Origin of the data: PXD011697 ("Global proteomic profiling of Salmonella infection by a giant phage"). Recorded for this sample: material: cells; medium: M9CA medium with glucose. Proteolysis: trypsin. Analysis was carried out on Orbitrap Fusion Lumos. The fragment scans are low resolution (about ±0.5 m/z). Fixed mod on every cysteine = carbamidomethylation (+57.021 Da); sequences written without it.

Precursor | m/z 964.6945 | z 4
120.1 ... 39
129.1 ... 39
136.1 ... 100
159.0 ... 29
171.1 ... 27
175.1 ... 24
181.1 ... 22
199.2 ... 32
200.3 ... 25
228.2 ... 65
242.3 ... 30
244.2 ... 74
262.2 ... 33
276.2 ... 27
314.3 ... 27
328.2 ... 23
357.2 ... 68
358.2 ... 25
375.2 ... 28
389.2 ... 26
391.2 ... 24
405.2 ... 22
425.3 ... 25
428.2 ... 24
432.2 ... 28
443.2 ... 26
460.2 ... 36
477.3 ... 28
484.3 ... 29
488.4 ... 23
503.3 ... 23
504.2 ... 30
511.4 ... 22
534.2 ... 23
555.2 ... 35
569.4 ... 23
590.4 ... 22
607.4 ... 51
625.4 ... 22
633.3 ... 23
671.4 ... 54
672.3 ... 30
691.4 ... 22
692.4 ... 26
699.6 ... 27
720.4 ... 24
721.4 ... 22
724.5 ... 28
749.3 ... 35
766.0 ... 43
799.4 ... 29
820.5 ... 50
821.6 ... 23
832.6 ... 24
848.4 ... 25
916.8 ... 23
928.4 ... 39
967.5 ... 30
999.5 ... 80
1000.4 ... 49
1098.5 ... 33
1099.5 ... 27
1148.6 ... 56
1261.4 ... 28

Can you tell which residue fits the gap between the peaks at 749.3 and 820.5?
The gap amounts to 71.2; the matching residue is alanine (A) at residue mass 71.0.

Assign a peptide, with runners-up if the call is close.
INELAHAAM[Oxidation]TSQDYPTFNFLQWYVAEQHEEEK
Certainty: 0.99

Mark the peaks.
y2 = 276.2 | y3 = 405.2 | y4 = 534.2 | y5 = 671.4 | y6 = 799.4 | y7 = 928.4 | y8 = 999.5 | y9 = 1098.5 | y11 2+ = 724.5 | y18 3+ = 766.0 | b2 = 228.2 | b3 = 357.2 | b7 = 749.3 | b7 2+ = 375.2 | b8 = 820.5 | b9 = 967.5 | b9 2+ = 484.3 | y1-H2O = 129.1 | imm F = 120.1 | imm Y = 136.1 | imm W = 159.0 | y5 iso1 = 672.3 | b8 iso1 = 821.6 | y8 iso1 = 1000.4

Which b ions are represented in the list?
b2, b3, b7, b8 and b9.